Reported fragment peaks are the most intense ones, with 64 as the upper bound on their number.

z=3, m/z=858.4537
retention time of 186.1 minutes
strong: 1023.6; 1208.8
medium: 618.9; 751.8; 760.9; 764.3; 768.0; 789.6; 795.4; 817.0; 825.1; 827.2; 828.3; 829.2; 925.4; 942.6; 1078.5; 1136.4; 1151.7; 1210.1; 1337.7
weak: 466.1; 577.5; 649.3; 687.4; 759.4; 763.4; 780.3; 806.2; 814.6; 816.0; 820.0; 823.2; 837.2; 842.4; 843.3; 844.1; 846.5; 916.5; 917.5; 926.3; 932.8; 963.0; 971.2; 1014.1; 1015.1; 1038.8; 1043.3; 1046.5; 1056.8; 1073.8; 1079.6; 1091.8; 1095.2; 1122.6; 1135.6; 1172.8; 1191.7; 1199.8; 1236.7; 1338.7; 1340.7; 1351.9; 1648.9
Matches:
* (+229.16)-TSAC(+57.02)FEPSLDYMVTK(+229.16)IPR	99%
Formula: C109[13C]8H187N25[15N]2O33S2 | Calculated monoisotopic mass: 2572.3435 Da | Precursor mass error: -1.6 ppm | Bond coverage: 10 of 17 | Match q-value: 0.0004 | Protein: Carbamoyl-phosphate synthase [ammonia], mitochondrial (Cps1, P07756) | Residues: 758-775 | Organism: Rattus norvegicus | Residues whose order the peaks leave open: T1-S2, A3-C4, F5-E6, P7-L9, V13-T14, P17-R18
Peak annotations: 618.9 (y8++), 649.3 (b4), 825.1 (y12++), 916.5 (b14++), 925.4 (b6), 926.3 (b6 13C), 942.6 (y6), 963.0 (y14++), 1073.8 (y7), 1078.5 (y16++), 1095.2 (b15++), 1151.7 (b16++), 1236.7 (y8), 1337.7 (b10), 1338.7 (b10 13C), 1351.9 (y9), 1648.9 (y12)

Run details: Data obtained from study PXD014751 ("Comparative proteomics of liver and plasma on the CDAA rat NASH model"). Organism of origin: Rattus norvegicus. Protein digestion was performed with trypsin. For these measurements the instrument was Orbitrap Fusion Lumos and fragmentation was done by CID. Fragment tolerance: 0.5 m/z.